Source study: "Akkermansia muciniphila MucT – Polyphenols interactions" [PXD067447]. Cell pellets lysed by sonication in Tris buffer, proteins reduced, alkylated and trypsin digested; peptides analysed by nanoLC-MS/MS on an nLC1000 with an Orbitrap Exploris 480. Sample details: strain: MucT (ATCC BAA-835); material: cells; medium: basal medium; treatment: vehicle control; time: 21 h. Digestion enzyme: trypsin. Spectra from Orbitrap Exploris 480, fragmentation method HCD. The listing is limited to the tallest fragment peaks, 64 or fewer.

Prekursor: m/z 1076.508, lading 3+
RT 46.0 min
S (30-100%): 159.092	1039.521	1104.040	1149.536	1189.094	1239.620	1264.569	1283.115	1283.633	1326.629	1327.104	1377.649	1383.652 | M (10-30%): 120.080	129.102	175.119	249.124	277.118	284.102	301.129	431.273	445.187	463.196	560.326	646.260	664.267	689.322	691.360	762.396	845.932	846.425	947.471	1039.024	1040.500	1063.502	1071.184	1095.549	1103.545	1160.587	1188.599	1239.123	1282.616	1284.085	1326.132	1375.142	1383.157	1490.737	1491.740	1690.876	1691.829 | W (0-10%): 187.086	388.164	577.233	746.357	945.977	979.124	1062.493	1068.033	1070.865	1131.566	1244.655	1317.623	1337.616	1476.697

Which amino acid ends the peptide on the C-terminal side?
It is arginine (R).

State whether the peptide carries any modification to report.
The answer is no.

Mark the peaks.
y1 +R 175.12; y3 +QK 431.27; y4 +E 560.33; y5 +M 691.36; y6 +A 762.40; y8 +NA 947.47; y9 +D 1062.49; y10 +S 1149.54; y11 +D 1264.57; y12 +L 1377.65; y12^2 689.32; y13 +I 1490.74; y15 +SL 1690.88; y15^2 845.93; y17^2 +SI 945.98; y19^2 +GE 1039.02; y20^2 +E 1103.55; y22^2 +GL 1188.60; y23^2 +T 1239.12; y24^2 +S 1282.62; y25^2 +S 1326.13; y26^2 +N 1383.16; b2 +EF 277.12; b3 +W 463.20; b4 +N 577.23; b5 +S 664.27; y25-NH3^2 1317.62; b3-H2O 445.19; b5-H2O 646.26; a2 249.12; internal-WN 301.13; internal-WNS 388.16; F immonium 120.08; W immonium 159.09; y19^2+i 1039.52; y9+i 1063.50; y20^2+i 1104.04; y22^2+i 1189.09; y24^2+i 1283.12; y13+i 1491.74

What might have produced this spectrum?
1. EFWNSSTGLEGESISLILDSDNAAMEQKR [99%]

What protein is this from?
DUF7088 domain-containing protein (Amuc_0005, B2UL63), residues 353 to 381.